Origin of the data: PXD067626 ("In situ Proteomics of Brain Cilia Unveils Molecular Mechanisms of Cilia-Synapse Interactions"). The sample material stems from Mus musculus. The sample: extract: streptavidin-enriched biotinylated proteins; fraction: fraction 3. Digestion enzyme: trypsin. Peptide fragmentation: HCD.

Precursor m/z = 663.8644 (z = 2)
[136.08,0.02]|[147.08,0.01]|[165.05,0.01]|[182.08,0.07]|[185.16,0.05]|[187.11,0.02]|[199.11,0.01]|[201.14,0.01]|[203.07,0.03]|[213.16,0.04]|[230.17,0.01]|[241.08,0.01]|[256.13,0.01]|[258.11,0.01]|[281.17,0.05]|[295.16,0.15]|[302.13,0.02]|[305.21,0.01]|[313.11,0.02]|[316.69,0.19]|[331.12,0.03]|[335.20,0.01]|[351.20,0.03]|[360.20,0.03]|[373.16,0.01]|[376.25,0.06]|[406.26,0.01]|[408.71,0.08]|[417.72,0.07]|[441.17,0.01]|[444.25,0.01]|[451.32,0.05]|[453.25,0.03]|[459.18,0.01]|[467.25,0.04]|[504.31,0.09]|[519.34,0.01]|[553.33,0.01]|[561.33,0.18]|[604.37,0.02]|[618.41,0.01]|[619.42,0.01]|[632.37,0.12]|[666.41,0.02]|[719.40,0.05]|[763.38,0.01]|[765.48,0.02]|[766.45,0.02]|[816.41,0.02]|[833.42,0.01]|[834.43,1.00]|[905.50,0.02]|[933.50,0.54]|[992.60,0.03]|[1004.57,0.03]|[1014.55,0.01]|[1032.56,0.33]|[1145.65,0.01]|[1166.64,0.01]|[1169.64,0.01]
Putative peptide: [TMTpro]-AQGASDVVLY (99%)
Precursor error: -0.7 ppm; Share of listed intensity explained: 75%; Cleavages seen: 9 of 9; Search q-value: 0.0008; Precursor neutral mass: 1325.714 Da; Termini: one end was not made by the enzyme
Fragment annotation:
[136.08,0.02] imm(Y)|[147.08,0.01] unknown|[165.05,0.01] unknown|[182.08,0.07] y1|[185.16,0.05] int(VL-CO)|[187.11,0.02] unknown|[199.11,0.01] unknown|[201.14,0.01] unknown|[203.07,0.03] int(SD)|[213.16,0.04] int(VL)|[230.17,0.01] unknown|[241.08,0.01] unknown|[256.13,0.01] unknown|[258.11,0.01] unknown|[281.17,0.05] unknown|[295.16,0.15] y2|[302.13,0.02] int(SDV)|[305.21,0.01] intact tag|[313.11,0.02] unknown|[316.69,0.19] unknown|[331.12,0.03] int(GASD)|[335.20,0.01] unknown|[351.20,0.03] unknown|[360.20,0.03] unknown|[373.16,0.01] unknown|[376.25,0.06] b1|[406.26,0.01] unknown|[408.71,0.08] unknown|[417.72,0.07] unknown|[441.17,0.01] unknown|[444.25,0.01] unknown|[451.32,0.05] unknown|[453.25,0.03] unknown|[459.18,0.01] unknown|[467.25,0.04] unknown|[504.31,0.09] b2|[519.34,0.01] unknown|[553.33,0.01] unknown|[561.33,0.18] b3|[604.37,0.02] a4|[618.41,0.01] unknown|[619.42,0.01] unknown|[632.37,0.12] b4|[666.41,0.02] unknown|[719.40,0.05] b5|[763.38,0.01] unknown|[765.48,0.02] unknown|[766.45,0.02] unknown|[816.41,0.02] b6-H2O|[833.42,0.01] unknown|[834.43,1.00] b6|[905.50,0.02] a7|[933.50,0.54] b7|[992.60,0.03] unknown|[1004.57,0.03] a8|[1014.55,0.01] b8-H2O|[1032.56,0.33] b8|[1145.65,0.01] b9|[1166.64,0.01] unknown|[1169.64,0.01] unknown